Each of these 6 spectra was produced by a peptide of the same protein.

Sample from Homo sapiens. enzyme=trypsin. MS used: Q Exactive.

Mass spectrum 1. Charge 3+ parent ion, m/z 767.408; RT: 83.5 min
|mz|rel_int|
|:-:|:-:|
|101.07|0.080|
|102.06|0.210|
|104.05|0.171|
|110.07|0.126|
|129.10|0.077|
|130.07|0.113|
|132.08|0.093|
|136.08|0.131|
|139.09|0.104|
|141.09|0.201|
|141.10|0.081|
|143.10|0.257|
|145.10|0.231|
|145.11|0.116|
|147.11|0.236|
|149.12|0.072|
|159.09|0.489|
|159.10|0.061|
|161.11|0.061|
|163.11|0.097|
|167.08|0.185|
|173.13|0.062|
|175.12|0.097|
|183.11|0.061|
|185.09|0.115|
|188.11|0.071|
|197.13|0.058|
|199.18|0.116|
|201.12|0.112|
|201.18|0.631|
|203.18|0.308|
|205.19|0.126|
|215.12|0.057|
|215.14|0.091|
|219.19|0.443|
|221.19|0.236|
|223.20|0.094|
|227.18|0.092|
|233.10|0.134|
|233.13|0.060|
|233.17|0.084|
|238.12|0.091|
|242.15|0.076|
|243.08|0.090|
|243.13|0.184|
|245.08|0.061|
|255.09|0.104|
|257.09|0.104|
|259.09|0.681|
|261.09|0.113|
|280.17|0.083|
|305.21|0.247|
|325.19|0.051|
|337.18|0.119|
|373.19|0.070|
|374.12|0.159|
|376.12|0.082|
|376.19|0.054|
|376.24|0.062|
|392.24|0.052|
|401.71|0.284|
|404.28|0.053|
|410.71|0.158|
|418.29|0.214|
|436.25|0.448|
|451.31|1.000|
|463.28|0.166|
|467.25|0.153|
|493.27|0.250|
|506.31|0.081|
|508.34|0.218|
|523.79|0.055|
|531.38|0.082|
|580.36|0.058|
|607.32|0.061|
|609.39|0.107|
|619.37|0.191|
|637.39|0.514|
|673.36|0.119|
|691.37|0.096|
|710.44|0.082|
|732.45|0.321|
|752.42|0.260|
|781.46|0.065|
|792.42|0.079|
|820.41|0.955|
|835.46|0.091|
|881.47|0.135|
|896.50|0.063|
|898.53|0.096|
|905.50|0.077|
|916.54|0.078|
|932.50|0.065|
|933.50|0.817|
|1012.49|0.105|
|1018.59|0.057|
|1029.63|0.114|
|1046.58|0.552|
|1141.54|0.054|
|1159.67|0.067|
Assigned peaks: 451.31 = y1 +K[iTRAQ8plex] | 637.39 = y2 +W | 752.42 = y3 +D | 881.47 = y4 +E | 1012.49 = y5 +M | 1141.54 = y6 +E | 436.25 = b1 +[iTRAQ8plex]-M | 493.27 = b2 +G | 691.37 = b4 +PT | 820.41 = b5 +E | 933.50 = b6 +L | 1046.58 = b7 +L | 1159.67 = b8 +I | 673.36 = b4-H2O | 792.42 = a5 | 905.50 = a6 | 1018.59 = a7 | 376.12 = internal-MED | 102.06 = immonium E | 104.05 = immonium M | 159.09 = immonium W | 305.21 = cleaved tag
Best candidate: [iTRAQ8plex]-MGPTELLIEMEDWK[iTRAQ8plex]
Reliability: 99%
Other possibilities: nothing close

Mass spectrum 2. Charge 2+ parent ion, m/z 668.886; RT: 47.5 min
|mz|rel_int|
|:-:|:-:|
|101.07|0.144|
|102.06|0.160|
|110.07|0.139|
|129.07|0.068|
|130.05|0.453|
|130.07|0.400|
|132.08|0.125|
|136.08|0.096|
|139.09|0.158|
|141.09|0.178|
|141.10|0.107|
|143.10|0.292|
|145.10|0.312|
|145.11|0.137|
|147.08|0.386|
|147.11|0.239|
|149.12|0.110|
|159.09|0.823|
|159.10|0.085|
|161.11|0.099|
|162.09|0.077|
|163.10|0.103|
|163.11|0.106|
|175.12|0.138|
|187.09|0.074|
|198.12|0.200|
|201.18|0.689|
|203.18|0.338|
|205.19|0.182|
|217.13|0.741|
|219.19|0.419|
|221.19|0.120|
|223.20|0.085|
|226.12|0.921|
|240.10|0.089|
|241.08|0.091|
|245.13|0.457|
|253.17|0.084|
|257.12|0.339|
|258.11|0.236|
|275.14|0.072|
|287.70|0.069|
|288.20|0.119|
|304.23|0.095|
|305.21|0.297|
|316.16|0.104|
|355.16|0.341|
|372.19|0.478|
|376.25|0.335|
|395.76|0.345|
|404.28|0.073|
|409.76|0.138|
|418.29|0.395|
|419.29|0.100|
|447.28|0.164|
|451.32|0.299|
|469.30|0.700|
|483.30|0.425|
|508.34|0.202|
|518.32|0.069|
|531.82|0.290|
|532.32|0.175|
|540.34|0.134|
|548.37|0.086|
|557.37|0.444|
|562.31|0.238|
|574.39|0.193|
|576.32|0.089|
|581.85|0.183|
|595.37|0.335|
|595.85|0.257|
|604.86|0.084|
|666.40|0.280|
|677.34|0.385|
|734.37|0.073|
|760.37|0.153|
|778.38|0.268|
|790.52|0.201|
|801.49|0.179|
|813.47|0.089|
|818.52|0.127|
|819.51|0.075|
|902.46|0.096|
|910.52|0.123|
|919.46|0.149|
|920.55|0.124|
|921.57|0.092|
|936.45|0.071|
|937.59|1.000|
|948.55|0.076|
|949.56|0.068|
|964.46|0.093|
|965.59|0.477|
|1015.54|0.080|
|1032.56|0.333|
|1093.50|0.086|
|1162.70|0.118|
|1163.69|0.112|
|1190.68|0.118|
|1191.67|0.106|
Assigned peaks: 147.08 = y1 +Q | 275.14 = y2 +Q | 372.19 = y3 +P | 919.46 = y7 | 418.29 = b1 +[iTRAQ8plex]-I | 574.39 = b2 +R | 818.52 = b4 +PF | 409.76 = b4²⁺ | 965.59 = b5 +F | 483.30 = b5²⁺ | 531.82 = b6²⁺ +P | 1190.68 = b7 +Q | 595.85 = b7²⁺ | 129.07 = y1-H2O | 130.05 = y1-NH3 | 257.12 = y2-H2O | 258.11 = y2-NH3 | 355.16 = y3-NH3 | 902.46 = y7-NH3 | 557.37 = b2-NH3 | 801.49 = b4-NH3 | 948.55 = b5-NH3 | 790.52 = a4 | 937.59 = a5 | 1162.70 = a7 | 101.07 = immonium Q
Best candidate: [iTRAQ8plex]-IRPFFPQQ
Reliability: 99%
Other possibilities: nothing close

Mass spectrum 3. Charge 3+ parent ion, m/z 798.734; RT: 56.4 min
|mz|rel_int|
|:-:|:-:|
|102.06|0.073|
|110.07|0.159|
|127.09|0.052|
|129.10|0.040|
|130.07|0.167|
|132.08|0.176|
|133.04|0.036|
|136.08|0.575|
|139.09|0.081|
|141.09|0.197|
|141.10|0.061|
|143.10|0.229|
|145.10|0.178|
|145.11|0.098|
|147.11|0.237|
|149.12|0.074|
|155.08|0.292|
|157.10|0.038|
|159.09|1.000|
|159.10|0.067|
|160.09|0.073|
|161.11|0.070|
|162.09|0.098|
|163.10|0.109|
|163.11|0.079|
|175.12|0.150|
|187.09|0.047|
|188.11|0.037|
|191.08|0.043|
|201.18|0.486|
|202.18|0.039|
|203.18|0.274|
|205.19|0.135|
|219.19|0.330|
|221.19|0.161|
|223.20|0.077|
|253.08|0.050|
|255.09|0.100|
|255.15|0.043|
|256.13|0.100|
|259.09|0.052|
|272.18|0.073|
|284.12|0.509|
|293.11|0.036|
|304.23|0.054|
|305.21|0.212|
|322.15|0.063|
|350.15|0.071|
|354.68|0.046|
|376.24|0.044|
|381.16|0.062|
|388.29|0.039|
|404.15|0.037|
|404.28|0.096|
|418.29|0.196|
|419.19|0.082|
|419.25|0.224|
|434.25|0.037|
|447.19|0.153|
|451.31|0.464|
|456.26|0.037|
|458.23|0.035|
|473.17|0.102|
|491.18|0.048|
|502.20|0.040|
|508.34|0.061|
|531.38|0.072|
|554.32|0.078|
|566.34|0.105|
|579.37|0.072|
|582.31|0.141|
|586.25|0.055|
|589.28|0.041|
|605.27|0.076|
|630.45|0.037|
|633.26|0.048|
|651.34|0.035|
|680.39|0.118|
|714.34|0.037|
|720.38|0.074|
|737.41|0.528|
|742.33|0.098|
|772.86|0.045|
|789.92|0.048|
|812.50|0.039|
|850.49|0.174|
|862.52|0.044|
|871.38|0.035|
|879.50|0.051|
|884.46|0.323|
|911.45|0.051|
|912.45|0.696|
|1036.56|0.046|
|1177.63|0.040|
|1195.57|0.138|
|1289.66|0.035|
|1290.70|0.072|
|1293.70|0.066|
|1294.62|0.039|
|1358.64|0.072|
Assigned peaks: 451.31 = y1 +K[iTRAQ8plex] | 566.34 = y2 +D | 680.39 = y3 +N | 737.41 = y4 +G | 850.49 = y5 +L | 1036.56 = y6 +W | 419.25 = b1 +[iTRAQ8plex]-N | 582.31 = b2 +Y | 912.45 = b5 +C[Carbamidomethyl]GL | 1195.57 = b8 +PGE | 1358.64 = b9 +Y | 720.38 = y4-NH3 | 554.32 = a2 | 884.46 = a5 | 284.12 = internal-PGE | 447.19 = internal-PGEY | 633.26 = internal-PGEYW | 102.06 = immonium E | 133.04 = immonium C(cam) | 136.08 = immonium Y | 159.09 = immonium W | 305.21 = cleaved tag
Best candidate: [iTRAQ8plex]-NYC[Carbamidomethyl]GLPGEYWLGNDK[iTRAQ8plex]
Reliability: 99%
Other possibilities: nothing close

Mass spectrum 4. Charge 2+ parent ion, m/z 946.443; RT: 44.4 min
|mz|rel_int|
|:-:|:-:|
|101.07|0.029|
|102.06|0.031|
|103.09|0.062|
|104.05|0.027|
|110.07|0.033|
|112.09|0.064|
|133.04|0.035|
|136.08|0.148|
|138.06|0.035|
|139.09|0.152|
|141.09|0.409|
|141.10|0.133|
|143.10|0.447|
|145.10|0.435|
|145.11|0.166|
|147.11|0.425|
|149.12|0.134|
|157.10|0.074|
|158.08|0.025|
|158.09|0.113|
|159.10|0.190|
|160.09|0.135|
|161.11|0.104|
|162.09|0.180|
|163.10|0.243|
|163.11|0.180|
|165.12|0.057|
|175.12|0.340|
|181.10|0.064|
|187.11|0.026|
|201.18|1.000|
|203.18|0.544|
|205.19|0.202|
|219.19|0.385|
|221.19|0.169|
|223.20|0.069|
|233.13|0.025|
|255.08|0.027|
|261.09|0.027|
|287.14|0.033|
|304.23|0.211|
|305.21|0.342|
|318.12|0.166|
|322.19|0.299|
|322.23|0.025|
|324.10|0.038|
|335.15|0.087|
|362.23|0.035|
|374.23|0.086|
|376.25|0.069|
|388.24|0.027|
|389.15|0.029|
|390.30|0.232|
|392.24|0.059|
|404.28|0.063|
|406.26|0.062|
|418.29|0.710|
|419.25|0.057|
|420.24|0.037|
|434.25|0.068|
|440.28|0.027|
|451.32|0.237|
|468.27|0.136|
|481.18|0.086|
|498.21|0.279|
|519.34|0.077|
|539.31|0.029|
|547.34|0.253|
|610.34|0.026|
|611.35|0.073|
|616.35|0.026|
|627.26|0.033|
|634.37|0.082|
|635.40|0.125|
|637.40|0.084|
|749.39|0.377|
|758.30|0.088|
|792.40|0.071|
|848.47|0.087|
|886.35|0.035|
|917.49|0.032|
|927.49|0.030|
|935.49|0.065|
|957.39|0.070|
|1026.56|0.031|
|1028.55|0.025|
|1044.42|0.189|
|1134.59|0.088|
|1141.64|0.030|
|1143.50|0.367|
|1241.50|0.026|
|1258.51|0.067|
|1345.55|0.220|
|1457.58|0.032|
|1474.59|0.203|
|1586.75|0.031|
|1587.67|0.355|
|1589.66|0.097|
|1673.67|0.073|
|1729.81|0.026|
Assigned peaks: 175.12 = y1 +R | 335.15 = y2 +C[Carbamidomethyl] | 498.21 = y3 +Y | 627.26 = y4 +E | 758.30 = y5 +M | 886.35 = y6 +Q | 957.39 = y7 +A | 1044.42 = y8 +S | 1143.50 = y9 +V | 1258.51 = y10 +D | 1345.55 = y11 +S | 1474.59 = y12 +E | 418.29 = b1 +[iTRAQ8plex]-L | 547.34 = b2 +E | 634.37 = b3 +S | 749.39 = b4 +D | 848.47 = b5 +V | 935.49 = b6 +S | 1134.59 = b8 +AQ | 158.09 = y1-NH3 | 318.12 = y2-NH3 | 481.18 = y3-NH3 | 1241.50 = y10-NH3 | 1457.58 = y12-NH3 | 616.35 = b3-H2O | 917.49 = b6-H2O | 390.30 = a1 | 519.34 = a2 | 287.14 = internal-SAQ | 101.07 = immonium Q | 102.06 = immonium E | 104.05 = immonium M | 112.09 = immonium R-NH3 | 133.04 = immonium C(cam) | 136.08 = immonium Y
Best candidate: [iTRAQ8plex]-LESDVSAQMEYC[Carbamidomethyl]R
Reliability: 99%
Other possibilities: nothing close

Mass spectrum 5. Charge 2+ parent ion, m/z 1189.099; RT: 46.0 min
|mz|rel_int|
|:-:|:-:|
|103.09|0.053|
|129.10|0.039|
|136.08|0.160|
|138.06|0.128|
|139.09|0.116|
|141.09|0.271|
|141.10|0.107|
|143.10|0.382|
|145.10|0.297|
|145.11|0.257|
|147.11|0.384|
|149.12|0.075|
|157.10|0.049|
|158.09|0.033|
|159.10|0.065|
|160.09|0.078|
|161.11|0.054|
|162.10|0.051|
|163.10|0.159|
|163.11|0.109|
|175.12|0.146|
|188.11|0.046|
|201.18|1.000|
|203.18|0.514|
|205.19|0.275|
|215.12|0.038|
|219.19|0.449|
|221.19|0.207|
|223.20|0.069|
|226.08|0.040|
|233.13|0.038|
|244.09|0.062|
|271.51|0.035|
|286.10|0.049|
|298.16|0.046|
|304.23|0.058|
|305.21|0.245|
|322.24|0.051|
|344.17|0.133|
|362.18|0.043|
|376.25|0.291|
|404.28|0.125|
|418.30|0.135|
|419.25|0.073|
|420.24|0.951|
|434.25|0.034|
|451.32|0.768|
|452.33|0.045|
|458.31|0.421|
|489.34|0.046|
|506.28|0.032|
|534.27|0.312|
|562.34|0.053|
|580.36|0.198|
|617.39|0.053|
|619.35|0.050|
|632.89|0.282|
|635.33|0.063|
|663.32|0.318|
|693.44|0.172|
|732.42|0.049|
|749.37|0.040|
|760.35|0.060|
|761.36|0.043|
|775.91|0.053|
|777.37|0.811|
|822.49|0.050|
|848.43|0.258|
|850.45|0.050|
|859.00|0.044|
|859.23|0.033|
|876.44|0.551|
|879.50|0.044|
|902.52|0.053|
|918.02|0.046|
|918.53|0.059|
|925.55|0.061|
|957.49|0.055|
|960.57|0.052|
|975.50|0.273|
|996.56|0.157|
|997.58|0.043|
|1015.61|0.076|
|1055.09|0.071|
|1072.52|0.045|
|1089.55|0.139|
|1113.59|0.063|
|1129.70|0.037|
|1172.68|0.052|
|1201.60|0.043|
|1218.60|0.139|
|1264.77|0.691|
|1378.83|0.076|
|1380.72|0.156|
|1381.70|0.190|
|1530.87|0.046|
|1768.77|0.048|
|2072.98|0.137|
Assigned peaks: 451.32 = y1 +K[iTRAQ8plex] | 580.36 = y2 +E | 693.44 = y3 +L | 822.49 = y4 +E | 996.56 = y6 +SS | 420.24 = b1 +[iTRAQ8plex]-D | 534.27 = b2 +N | 663.32 = b3 +E | 777.37 = b4 +N | 876.44 = b5 +V | 975.50 = b6 +V | 1089.55 = b7 +N | 1218.60 = b8 +E | 562.34 = y2-H2O | 760.35 = b4-NH3 | 957.49 = b6-H2O | 1072.52 = b7-NH3 | 506.28 = a2 | 635.33 = a3 | 749.37 = a4 | 136.08 = immonium Y
Best candidate: [iTRAQ8plex]-DNENVVNEYSSELEK[iTRAQ8plex]
Reliability: 99%
Other possibilities: nothing close

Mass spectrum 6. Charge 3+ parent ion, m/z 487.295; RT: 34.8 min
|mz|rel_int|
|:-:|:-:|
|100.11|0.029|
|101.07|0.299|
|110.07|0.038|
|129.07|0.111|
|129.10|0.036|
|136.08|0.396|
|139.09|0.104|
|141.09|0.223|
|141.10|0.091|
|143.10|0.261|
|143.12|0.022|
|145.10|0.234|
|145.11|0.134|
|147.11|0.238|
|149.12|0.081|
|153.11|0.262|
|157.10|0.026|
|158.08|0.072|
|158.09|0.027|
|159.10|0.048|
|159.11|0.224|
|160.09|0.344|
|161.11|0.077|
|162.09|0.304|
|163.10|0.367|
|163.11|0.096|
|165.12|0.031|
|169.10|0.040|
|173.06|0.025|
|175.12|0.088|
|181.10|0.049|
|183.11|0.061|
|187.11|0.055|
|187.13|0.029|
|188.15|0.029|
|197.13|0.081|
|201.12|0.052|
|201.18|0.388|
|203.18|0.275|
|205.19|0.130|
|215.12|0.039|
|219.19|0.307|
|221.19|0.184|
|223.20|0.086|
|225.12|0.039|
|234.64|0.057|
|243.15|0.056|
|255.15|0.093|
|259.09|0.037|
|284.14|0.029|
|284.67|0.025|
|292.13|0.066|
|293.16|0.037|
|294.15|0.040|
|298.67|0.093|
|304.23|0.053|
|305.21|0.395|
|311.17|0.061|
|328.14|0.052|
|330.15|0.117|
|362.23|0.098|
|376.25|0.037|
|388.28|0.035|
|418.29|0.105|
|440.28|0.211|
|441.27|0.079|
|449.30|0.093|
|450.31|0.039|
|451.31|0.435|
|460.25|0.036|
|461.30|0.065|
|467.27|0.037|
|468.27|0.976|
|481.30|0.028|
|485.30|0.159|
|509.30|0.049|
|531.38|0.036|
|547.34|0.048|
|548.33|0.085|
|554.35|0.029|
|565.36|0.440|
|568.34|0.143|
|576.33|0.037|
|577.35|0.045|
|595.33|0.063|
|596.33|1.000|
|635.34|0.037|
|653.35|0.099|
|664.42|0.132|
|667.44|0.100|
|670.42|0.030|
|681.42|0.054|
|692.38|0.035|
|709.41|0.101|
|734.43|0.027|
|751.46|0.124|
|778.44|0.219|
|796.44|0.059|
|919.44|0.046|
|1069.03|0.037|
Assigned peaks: 451.31 = y1 +K[iTRAQ8plex] | 565.36 = y2 +N | 664.42 = y3 +V | 751.46 = y4 +S | 468.27 = b1 +[iTRAQ8plex]-Y | 596.33 = b2 +Q | 709.41 = b3 +I | 796.44 = b4 +S | 547.34 = y2-H2O | 548.33 = y2-NH3 | 734.43 = y4-NH3 | 692.38 = b3-NH3 | 778.44 = b4-H2O | 440.28 = a1 | 568.34 = a2 | 681.42 = a3 | 101.07 = immonium Q | 136.08 = immonium Y | 305.21 = cleaved tag
Best candidate: [iTRAQ8plex]-YQISVNK[iTRAQ8plex]
Reliability: 99%
Other possibilities: nothing close

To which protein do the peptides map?
Fibrinogen beta chain (FGB, P02675).

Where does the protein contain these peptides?
DNENVVNEYSSELEK (164-178), LESDVSAQMEYCR (212-224), NYCGLPGEYWLGNDK (314-328), MGPTELLIEMEDWK (335-348), YQISVNK (368-374), IRPFFPQQ (484-491).

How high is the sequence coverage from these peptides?
covered=72; length=491 residues; coverage=15%